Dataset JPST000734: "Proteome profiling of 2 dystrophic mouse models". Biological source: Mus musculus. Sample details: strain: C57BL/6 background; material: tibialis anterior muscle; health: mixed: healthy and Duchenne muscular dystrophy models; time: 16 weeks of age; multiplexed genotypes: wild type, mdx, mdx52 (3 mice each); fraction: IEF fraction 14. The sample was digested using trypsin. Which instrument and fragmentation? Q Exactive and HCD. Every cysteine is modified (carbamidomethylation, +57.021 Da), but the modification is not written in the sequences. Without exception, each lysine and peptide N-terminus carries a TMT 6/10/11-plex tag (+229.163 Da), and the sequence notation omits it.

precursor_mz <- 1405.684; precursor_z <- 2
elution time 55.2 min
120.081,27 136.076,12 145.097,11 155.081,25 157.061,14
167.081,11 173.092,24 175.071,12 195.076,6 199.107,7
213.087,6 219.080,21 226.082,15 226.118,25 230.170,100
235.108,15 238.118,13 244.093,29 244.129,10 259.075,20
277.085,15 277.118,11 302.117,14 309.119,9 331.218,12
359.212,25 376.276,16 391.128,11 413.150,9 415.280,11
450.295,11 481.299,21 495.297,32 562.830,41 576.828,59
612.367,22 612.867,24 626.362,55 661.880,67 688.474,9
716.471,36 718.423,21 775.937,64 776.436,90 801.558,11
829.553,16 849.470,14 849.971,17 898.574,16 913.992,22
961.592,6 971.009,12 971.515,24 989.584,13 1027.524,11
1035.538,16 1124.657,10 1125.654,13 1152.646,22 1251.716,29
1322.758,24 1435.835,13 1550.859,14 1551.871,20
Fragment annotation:
b1 +E: 359.212
b2 +K: 716.471
b3 +L: 829.553
b4 +C: 989.584
b5 +Y: 1152.646
b6 +V: 1251.716
b7 +A: 1322.758
b8 +L: 1435.835
b9 +D: 1550.859
b10 2+ +F: 849.470
b11 2+ +E: 913.992
b12 2+ +N: 971.009
b13 2+ +E: 1035.538
y2-H2O: 175.071
a1: 331.218
a2: 688.474
a3: 801.558
a4: 961.592
a5: 1124.657
int ATA-H2O: 226.118
int ATA: 244.129
int NEM[Oxidation]: 391.128
immonium F: 120.081
immonium Y: 136.076
intact tag: 230.170
b10 2+ isotope: 849.971
b12 2+ isotope: 971.515
a5 isotope: 1125.654
b9 isotope: 1551.871
Peptide: EKLCYVALDFENEM[Oxidation]ATAASSS [very high, 99%]
Molecular formula: C115[13C]8H194N26[15N]2O42S2
Backbone bonds with an ion: 13 of 20
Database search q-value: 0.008
Observed mass: 2809.353 Da
Termini: one end was not made by the enzyme
Order not fixed by the main ion series: M14-S21